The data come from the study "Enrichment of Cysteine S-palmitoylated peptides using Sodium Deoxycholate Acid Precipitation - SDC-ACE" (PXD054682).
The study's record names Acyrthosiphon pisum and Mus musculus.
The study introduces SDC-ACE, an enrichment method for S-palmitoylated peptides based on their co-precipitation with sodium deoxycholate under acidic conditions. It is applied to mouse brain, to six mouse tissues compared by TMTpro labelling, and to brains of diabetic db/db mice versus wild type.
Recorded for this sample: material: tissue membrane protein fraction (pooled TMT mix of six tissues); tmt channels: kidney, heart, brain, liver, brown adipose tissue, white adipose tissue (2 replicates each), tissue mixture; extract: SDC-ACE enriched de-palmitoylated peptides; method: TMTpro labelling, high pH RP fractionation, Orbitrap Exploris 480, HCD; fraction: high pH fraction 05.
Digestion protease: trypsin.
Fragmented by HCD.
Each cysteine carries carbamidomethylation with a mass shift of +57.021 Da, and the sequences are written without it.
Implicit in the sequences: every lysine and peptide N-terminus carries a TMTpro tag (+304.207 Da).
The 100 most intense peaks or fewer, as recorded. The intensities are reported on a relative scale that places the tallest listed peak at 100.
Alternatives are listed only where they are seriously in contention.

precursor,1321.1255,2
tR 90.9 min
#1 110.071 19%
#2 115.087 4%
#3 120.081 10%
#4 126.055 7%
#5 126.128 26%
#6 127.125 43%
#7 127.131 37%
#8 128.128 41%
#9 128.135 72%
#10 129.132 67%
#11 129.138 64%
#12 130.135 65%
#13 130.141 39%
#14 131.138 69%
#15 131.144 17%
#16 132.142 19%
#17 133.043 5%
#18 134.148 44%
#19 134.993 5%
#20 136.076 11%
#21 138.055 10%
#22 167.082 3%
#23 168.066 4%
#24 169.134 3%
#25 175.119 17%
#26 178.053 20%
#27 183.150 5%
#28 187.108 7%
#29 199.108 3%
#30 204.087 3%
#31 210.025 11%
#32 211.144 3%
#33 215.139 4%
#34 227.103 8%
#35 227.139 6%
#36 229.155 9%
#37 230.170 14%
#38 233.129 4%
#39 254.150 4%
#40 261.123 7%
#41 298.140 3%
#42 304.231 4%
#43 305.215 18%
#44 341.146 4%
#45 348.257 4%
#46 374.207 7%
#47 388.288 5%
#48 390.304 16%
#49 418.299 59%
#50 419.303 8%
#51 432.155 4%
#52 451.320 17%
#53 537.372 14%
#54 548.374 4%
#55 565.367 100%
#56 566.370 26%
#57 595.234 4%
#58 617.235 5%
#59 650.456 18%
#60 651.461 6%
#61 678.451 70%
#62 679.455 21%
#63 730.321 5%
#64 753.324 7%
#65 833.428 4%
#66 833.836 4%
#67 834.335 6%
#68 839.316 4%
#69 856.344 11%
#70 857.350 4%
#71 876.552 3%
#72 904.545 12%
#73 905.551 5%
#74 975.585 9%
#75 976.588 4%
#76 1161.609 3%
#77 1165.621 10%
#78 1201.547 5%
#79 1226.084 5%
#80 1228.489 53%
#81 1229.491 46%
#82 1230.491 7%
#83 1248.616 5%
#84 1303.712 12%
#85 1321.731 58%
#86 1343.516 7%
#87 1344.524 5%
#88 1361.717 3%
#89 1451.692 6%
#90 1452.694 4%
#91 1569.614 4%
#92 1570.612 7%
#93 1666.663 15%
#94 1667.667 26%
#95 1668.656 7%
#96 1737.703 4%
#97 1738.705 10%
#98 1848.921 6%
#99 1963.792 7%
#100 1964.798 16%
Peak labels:
120.081 → imm(F)
126.128 → reporter
127.125 → reporter
127.131 → reporter
128.128 → reporter
128.135 → reporter
129.132 → reporter
129.138 → reporter
130.135 → reporter
130.141 → reporter
131.138 → reporter
131.144 → reporter
132.142 → reporter
133.043 → imm(C(cam))
134.148 → reporter
175.119 → y_1
183.150 → internal IP-CO
199.108 → internal PE-CO
211.144 → internal IP
227.103 → internal PE
298.140 → internal PEA
305.215 → cleaved tag
390.304 → a_1
418.299 → b_1
419.303 → b_1 13C
537.372 → a_2
565.367 → b_2
566.370 → b_2 13C
595.234 → y_4
650.456 → a_3
651.461 → a_3 13C
678.451 → b_3
679.455 → b_3 13C
833.836 → y_13++
834.335 → y_13++ 13C
839.316 → y_6-NH3
856.344 → y_6
857.350 → y_6 13C
876.552 → a_5
904.545 → b_5
905.551 → b_5 13C
975.585 → b_6
976.588 → b_6 13C
1228.489 → y_9
1229.491 → y_9 13C
1230.491 → y_9 13C2
1343.516 → y_10
1344.524 → y_10 13C
1569.614 → y_12
1570.612 → y_12 13C
1666.663 → y_13
1667.667 → y_13 13C
1668.656 → y_13 13C2
1737.703 → y_14
1963.792 → y_16
1964.798 → y_16 13C
Ranking:
* LFIPEAPPEDGWENFMCER (99%)
Modifications: only the fixed ones; Formula: C113[13C]7H174N26[15N]2O35S2; Calculated monoisotopic mass: 2640.2313 Da; Intensity explained: 79%; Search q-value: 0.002; Protein: ATP-dependent 6-phosphofructokinase, liver type (Pfkl, P12382); Residues: 228-246; Species: Mus musculus; Termini: one end was not made by the enzyme; Order taken from the database: P4-E5, P8-E9, G11-E13, N14-F15, M16-E18